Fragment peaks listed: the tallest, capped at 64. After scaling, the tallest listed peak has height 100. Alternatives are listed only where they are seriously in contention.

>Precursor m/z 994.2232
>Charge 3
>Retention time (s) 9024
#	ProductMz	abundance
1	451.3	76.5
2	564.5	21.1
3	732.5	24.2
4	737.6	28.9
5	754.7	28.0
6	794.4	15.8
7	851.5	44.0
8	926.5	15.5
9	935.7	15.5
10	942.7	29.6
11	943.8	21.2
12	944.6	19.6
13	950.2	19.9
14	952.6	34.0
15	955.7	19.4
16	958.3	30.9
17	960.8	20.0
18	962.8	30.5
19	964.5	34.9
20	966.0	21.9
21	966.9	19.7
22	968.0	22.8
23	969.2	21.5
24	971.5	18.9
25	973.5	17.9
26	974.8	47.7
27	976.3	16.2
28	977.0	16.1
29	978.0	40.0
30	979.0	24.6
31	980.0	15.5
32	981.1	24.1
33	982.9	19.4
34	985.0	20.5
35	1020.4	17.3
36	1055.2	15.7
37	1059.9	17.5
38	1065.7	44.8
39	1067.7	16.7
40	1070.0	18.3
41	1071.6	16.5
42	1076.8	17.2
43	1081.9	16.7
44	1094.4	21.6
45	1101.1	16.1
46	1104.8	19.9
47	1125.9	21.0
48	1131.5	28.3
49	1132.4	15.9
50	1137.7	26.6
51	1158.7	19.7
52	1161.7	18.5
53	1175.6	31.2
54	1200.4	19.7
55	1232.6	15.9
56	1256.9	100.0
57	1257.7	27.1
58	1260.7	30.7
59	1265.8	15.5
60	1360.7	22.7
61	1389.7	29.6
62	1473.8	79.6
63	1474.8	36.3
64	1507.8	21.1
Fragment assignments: 451.3 y1, 564.5 y2, 737.6 b11^2+, 754.7 y10^2+, 794.4 y4, 851.5 y5, 952.6 b14^2+, 964.5 y6, 981.1 y14-H2O^2+, 1065.7 b16^2+, 1094.4 b17^2+, 1158.7 b18^2+, 1232.6 b9, 1256.9 b20-H2O^2+, 1265.8 b20^2+, 1360.7 b10, 1473.8 b11, 1474.8 b11 isotope, 1507.8 y10
What it could be: {"[TMTpro]-LGPVTETETQLPWM[Oxidation]LIGETLK[TMTpro]": "99%"}
Chemical formula: C123[13C]14H224N26[15N]4O40S
Calculated monoisotopic mass: 2979.6488 Da
Mass error: -0.3 ppm
Explained intensity: 41%
Source protein: Small subunit processome component 20 homolog (UTP20, O75691)
Location: 254-274
Measured neutral mass: 2979.648 Da

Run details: The sample comes from Homo sapiens. Sample details: strain: HEK293T; material: cultured cells; extract: AHA-labelled newly synthesized proteins, streptavidin enrichment. Proteins were subjected to digestion with trypsin. Fragmentation: CID; instrument: Orbitrap Fusion Lumos. Fragment masses are of low resolution, good to about 0.5 m/z.